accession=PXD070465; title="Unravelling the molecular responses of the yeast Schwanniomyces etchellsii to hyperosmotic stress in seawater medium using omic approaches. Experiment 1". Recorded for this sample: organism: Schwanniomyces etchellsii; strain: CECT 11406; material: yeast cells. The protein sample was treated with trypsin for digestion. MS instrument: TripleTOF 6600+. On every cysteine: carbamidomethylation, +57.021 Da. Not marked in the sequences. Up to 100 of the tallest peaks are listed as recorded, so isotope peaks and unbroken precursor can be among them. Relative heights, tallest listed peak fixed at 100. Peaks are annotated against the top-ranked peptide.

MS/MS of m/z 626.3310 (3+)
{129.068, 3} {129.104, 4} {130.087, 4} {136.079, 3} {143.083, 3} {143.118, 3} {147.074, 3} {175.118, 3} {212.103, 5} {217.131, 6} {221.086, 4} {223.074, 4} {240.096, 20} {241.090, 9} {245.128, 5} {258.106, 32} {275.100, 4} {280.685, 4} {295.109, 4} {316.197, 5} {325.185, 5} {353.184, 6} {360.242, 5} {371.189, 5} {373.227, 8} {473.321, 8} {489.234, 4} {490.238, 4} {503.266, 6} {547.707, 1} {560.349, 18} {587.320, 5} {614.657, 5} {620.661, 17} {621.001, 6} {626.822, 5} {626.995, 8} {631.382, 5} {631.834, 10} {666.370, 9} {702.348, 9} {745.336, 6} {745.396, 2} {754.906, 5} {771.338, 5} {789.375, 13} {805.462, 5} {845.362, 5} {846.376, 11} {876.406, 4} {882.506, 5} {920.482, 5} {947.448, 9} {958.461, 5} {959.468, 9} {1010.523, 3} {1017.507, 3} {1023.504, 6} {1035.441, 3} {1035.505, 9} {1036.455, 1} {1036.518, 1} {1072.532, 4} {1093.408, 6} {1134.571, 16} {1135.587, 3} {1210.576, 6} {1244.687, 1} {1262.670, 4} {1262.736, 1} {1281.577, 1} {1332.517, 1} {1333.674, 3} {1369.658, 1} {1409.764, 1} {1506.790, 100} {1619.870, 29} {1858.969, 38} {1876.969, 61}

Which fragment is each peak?
y1: 175.118
internal PF-CO: 217.131
b2-H2O: 240.096
internal PF: 245.128
b2: 258.106
y5++: 280.685
y6++: 316.197
b3-H2O: 353.184
y3: 360.242
b3: 371.189
y4: 473.321
y5: 560.349
internal PFKVD: 587.320
precursor-NH3+++: 620.661
precursor-NH3+++ iso1: 621.001
y6: 631.382
y12++: 631.834
internal PFKVDD: 702.348
y14-NH3++: 745.396
y8: 805.462
y9: 920.482
y10-H2O: 1017.507
y10: 1035.505
b9: 1072.532
y11: 1134.571
y12: 1262.670
y13: 1409.764
y14: 1506.790
y15: 1619.870
precursor: 1876.969

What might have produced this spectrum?
EQIPFKVDDSSASIGKR
Match probability: 0.99
Not ruled out: none found

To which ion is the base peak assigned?
At m/z 1506.790 the ion is y14, which denotes the last 14 residues (PFKVDDSSASIGKR), charge 1+.

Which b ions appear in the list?
b2, b3 and b9.

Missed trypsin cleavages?
2, namely after K6 and K16.